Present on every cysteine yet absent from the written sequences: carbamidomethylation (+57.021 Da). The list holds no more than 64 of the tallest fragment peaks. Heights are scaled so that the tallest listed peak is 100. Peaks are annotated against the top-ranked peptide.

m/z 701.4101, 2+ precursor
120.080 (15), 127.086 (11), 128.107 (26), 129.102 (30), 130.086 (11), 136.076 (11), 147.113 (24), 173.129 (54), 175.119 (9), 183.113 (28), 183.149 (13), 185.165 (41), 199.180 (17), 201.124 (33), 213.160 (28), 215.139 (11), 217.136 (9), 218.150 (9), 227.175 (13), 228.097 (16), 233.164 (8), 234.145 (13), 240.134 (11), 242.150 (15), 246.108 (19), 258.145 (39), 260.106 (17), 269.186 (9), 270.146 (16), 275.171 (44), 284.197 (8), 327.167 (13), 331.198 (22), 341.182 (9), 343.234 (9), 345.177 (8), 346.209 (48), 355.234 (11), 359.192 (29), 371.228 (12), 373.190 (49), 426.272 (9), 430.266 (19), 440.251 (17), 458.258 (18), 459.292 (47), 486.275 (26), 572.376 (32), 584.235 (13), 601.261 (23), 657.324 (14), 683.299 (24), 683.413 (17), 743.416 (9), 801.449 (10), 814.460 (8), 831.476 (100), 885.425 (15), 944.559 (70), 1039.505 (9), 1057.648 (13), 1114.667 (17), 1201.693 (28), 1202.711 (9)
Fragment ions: 147.113 y1+, 218.150 y2+, 275.171 y3+, 346.209 y4+, 459.292 y5+, 572.376 y6+, 831.476 y8+, 944.559 y9+, 1057.648 y10+, 1114.667 y11+, 1201.693 y12+, 201.124 b2+, 345.177 b4+, 458.258 b5+, 129.102 y1-H2O+, 130.086 y1-NH3+, 258.145 y3-NH3+, 683.413 y7-NH3+, 183.113 b2-H2O+, 270.146 b3-H2O+, 327.167 b4-H2O+, 440.251 b5-H2O+, 173.129 a2+, 430.266 a5+, 199.180 LI-CO internal, 227.175 LI internal, 228.097 TSG-H2O internal, 242.150 QL internal, 246.108 TSG internal, 260.106 MQ internal, 284.197 GLI internal, 355.234 QLL internal, 359.192 TSGL internal, 371.228 SGLI internal, 373.190 IMQ internal, 426.272 QLLA internal, 486.275 LIMQ internal
Peptide candidates:
* VTSGLIMQLLAGAK (prob. 0.99)
Formula: C62H112N16O18S
Error: -0.3 ppm
Matched intensity: 71%
Residues the ladder does not order: V1-T2, M7-Q8

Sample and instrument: Taxonomy: Homo sapiens. Sample conditions: clinical group: histologically normal; time: adult; material: monocytes; extract: basic reversed-phase peptide fractionation; method: basic reversed-phase fractionation, LTQ Orbitrap Elite; fraction: 07. Peptides were fragmented with HCD.